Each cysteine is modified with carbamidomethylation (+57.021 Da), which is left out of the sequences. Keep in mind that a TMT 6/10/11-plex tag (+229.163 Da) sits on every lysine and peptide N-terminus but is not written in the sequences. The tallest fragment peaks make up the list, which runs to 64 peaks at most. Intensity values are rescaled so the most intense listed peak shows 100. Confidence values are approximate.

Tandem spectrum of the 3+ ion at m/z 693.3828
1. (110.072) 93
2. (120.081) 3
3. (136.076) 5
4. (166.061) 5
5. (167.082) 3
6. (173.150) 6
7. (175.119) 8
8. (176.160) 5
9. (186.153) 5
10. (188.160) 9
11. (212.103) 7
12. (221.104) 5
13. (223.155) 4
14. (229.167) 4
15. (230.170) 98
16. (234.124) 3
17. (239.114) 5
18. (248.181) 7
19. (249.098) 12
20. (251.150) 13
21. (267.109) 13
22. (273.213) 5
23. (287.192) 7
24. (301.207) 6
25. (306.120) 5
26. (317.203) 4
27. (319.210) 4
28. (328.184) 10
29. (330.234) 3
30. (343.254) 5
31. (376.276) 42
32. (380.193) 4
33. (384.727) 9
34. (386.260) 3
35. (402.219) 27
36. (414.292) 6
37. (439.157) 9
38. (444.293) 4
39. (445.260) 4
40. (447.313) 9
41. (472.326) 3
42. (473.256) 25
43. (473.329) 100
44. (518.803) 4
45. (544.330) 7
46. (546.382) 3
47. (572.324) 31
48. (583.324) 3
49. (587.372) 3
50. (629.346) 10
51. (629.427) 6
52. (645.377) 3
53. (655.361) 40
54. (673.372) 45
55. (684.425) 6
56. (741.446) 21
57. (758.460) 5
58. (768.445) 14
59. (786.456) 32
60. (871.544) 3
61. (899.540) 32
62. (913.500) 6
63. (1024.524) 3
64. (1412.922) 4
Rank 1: GDAVTILHEGDGPNPK
Reliability: confident, 99%
Modified residues: only the fixed ones; Precursor mass error: +2.7 ppm; Explained intensity: 81%; Neutral mass: 2077.127 Da
Fragment annotation:
y1 376.276
y2 473.329
y3 587.372
y4 684.425
y5 741.446
y7 913.500
b1 287.192
b2 402.219
b3 473.256
b4 572.324
b5 673.372
b6 786.456
b7 899.540
b8 2+ 518.803
b9 2+ 583.324
y8-H2O 1024.524
b5-H2O 655.361
b6-H2O 768.445
a3 445.260
a4 544.330
a5 645.377
a6 758.460
a7 871.544
internal PN 212.103
internal LH-CO 223.155
internal HE-CO 239.114
internal HE-H2O 249.098
internal LH 251.150
internal HE 267.109
internal LHE 380.193
internal HEGD 439.157
imm H 110.072
intact tag 230.170

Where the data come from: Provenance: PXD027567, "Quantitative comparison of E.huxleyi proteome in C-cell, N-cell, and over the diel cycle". The specimen is from Emiliania huxleyi. Cleavage enzyme: trypsin. The spectra come from Q Exactive HF, and fragmentation was by HCD.